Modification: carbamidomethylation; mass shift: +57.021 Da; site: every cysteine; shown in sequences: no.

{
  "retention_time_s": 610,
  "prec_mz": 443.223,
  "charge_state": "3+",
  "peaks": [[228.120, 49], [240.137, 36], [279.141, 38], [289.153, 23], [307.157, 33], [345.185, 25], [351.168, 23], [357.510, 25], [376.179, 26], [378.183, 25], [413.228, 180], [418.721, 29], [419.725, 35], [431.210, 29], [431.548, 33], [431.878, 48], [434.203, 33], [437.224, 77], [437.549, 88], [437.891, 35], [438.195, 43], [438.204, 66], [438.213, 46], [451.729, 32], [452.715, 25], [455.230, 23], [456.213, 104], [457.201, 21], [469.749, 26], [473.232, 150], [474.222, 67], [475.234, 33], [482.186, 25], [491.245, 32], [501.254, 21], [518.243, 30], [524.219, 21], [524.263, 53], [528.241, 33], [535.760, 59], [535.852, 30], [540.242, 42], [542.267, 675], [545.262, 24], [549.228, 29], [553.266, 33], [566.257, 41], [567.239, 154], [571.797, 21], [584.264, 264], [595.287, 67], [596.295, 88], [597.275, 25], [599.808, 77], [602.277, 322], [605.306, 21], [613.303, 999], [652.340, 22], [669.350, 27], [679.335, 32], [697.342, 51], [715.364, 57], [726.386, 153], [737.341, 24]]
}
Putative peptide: EKDTQIAETHR
Conf.: firm, 99%
Modifications: none | Molecular formula: C54H90N18O21 | Matched intensity: 71% | Bond coverage: 7 of 10 | Neutral mass: 1326.647 Da | Residues whose order the peaks leave open: D3-T4, T9-R11
Identified fragments:
mz,ion
240.14,b2-H2O
307.16,y5++
357.51,y9+++
413.23,y3
418.72,y7-H2O++
437.22,precursor-H2O+++
437.55,precursor-NH3+++
456.21,b4-H2O
457.20,b4-NH3
473.23,internal KDTQ
474.22,b4
524.26,y4-H2O
535.76,y9++
542.27,y4
584.26,b5-H2O
595.29,y5-H2O
599.81,y10++
602.28,b5
613.30,y5
697.34,b6-H2O
715.36,b6
726.39,y6

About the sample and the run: The sample derives from Flavobacterium sp. F52. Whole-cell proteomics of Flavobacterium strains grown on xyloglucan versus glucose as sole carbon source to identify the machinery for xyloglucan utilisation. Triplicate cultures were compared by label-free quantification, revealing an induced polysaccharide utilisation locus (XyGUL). Experimental condition: strain: DSM2064 (UW101); material: whole cells; medium: minimal A medium with xyloglucan. The peptides come from proteins digested with trypsin. Which instrument? Orbitrap Fusion.